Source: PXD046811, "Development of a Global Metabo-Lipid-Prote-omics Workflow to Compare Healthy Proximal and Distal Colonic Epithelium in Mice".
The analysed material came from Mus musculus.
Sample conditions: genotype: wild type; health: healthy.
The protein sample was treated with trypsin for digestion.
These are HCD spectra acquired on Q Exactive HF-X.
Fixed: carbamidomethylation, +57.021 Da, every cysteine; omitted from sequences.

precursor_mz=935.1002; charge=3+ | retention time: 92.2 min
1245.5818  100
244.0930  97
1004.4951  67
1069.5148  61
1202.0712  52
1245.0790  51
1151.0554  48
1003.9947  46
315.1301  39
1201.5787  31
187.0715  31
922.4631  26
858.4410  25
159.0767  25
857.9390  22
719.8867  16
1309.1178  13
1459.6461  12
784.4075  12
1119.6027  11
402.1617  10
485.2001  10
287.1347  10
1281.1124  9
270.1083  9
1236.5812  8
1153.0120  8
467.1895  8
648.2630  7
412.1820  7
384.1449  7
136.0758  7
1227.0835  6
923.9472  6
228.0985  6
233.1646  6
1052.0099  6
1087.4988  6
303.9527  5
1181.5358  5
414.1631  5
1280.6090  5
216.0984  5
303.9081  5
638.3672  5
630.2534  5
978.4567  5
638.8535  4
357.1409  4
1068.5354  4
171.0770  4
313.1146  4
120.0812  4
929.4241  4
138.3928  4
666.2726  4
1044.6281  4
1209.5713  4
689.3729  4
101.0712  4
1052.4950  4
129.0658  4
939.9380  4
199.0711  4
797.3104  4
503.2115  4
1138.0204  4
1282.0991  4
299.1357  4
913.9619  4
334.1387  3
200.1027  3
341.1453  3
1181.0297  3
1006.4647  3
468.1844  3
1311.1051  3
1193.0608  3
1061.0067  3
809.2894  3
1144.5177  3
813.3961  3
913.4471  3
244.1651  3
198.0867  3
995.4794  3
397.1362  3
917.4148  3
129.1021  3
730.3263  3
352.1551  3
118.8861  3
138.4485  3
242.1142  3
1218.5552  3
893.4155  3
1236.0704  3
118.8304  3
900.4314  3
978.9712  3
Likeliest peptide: DAGASTYMYEFEYRPSFVSAMRPK [0.99]
PTMs: none
Molecular formula: C126H183N31O38S2
Mass error: +0.2 ppm
Intensity explained: 79%
Cleavages seen: 14 of 23
Taxon: Mus musculus
Precursor neutral mass: 2802.279 Da
Residues the ladder does not order: D1-A2, Y13-R14, P15-V18, S19-R22, P23-K24
Fragment annotation: 101.0712 -> internal-AG-CO; 120.0812 -> F immonium; 129.0658 -> internal-AG; 129.1021 -> y1-H2O+; 136.0758 -> Y immonium; 159.0767 -> a2+; 187.0715 -> b2+; 200.1027 -> internal-AGA; 216.0984 -> a3+; 244.0930 -> b3+; 244.1651 -> y2+; 287.1347 -> a4+; 315.1301 -> b4+; 402.1617 -> b5+; 485.2001 -> b6-H2O+; 503.2115 -> b6+; 648.2630 -> b7-H2O+; 666.2726 -> b7+; 689.3729 -> y6+; 719.8867 -> y12++; 784.4075 -> y13++; 797.3104 -> b8+; 857.9390 -> y14++; 858.4410 -> y14++ iso1; 913.4471 -> y15-H2O++; 922.4631 -> y15++; 929.4241 -> p-NH3+++; 995.4794 -> y16-NH3++; 1003.9947 -> y16++; 1004.4951 -> y16++ iso1; 1061.0067 -> y17-NH3++; 1069.5148 -> y17++; 1119.6027 -> y10+; 1151.0554 -> y18++; 1193.0608 -> y19-NH3++; 1201.5787 -> y19++; 1202.0712 -> y19++ iso1; 1236.0704 -> y20-H2O++; 1236.5812 -> y20-NH3++; 1245.0790 -> y20++; 1245.5818 -> y20++ iso1; 1280.6090 -> y21++; 1281.1124 -> y21++ iso1; 1309.1178 -> y22++